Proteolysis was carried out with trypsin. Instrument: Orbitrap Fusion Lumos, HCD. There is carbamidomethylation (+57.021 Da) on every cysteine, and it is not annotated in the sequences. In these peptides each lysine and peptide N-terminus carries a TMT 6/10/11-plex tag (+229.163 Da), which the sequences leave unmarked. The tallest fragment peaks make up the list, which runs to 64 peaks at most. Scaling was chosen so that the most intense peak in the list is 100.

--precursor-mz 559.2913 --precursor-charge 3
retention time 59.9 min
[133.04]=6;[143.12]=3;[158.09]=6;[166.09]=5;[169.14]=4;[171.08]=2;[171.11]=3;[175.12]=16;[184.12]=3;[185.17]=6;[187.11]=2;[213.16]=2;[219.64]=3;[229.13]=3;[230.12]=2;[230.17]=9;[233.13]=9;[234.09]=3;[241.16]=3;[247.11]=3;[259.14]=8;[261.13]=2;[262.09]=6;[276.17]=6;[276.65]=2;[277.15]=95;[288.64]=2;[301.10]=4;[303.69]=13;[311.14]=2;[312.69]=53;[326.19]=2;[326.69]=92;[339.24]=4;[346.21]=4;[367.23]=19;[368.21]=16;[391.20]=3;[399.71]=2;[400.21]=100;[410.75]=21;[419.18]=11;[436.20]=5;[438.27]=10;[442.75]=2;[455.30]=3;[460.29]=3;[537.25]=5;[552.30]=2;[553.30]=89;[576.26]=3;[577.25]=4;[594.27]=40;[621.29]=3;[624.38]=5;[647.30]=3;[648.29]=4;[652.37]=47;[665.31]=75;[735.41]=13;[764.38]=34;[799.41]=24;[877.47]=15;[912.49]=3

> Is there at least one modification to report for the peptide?
Yes, it is modified: oxidation on M5.

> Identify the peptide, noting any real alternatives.
HADVM[Oxidation]IVAGTCTR - 99%

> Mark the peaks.
  133.04 C(cam) immonium
  143.12 int VA-CO
  158.09 y_1-NH3
  171.11 int VA
  175.12 y_1
  184.12 b_1++
  185.17 int IV-CO
  213.16 int IV
  219.64 b_2++
  230.12 int AGT
  230.17 tag ion
  233.13 int M[Oxidation]I-CO
  234.09 int TC-CO
  247.11 int VM[Oxidation]
  259.14 y_2-NH3
  261.13 int M[Oxidation]I
  262.09 int TC
  276.17 y_2
  277.15 b_3++
  288.64 y_5-H2O++
  326.69 b_4++
  339.24 a_1
  367.23 b_1
  391.20 b_5-H2O++
  400.21 b_5++
  419.18 y_3-NH3
  436.20 y_3
  438.27 b_2
  537.25 y_4
  553.30 b_3
  576.26 y_5-H2O
  577.25 y_5-NH3
  594.27 y_5
  624.38 a_4
  647.30 y_6-H2O
  648.29 y_6-NH3
  652.37 b_4
  665.31 y_6
  735.41 b_5-CH4SO
  764.38 y_7
  799.41 b_5
  877.47 y_8
  912.49 b_6

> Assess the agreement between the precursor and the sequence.
Compared with the calculated m/z (559.2868), the error amounts to +8.1 ppm.